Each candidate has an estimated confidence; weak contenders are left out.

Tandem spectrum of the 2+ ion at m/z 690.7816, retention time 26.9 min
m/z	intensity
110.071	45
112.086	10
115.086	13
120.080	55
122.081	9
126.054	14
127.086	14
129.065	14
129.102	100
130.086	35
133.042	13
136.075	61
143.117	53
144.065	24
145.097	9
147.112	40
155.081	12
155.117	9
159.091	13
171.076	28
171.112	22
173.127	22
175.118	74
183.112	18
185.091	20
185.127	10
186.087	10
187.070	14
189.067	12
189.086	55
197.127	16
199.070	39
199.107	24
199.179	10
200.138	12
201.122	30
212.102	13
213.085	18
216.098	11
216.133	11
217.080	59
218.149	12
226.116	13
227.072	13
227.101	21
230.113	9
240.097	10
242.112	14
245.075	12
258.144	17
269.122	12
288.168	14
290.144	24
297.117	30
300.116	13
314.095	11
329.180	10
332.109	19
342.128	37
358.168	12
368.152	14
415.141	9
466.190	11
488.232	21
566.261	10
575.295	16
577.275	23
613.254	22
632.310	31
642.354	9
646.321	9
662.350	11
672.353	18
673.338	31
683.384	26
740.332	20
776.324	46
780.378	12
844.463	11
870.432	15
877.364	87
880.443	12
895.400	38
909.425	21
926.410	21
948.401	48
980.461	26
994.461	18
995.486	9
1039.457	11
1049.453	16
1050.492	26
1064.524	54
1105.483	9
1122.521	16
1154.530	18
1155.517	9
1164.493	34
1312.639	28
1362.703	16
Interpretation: SEDTATYFC[+57.0215]MR
Match probability: 99%
Theoretical neutral mass: 1379.5486 Da
Precursor mass error: +0.0 ppm
Residues whose order the peaks leave open: S1-E2, C9-M10
What each peak is: y1 (175.118) | y3 (466.190) | y4 (613.254) | y5 (776.324) | y6 (877.364) | y7 (948.401) | y8 (1049.453) | y9 (1164.493) | b2 (217.080) | b3 (332.109) | b2-H2O (199.070) | b3-H2O (314.095) | b4-H2O (415.141) | a2 (189.086) | imm(R-NH3) (112.086) | imm(F) (120.080) | imm(C(cam)) (133.042) | imm(Y) (136.075)

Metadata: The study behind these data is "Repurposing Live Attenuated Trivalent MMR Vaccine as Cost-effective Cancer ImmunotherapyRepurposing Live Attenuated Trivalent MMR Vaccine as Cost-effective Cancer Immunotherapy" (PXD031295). The origin of the sample is Mus musculus. Experimental condition: strain: Hepa 1-6 syngeneic tumor; material: tumor tissue, formalin-fixed paraffin-embedded. The proteins had been digested by trypsin. The spectra were recorded on Orbitrap Exploris 480.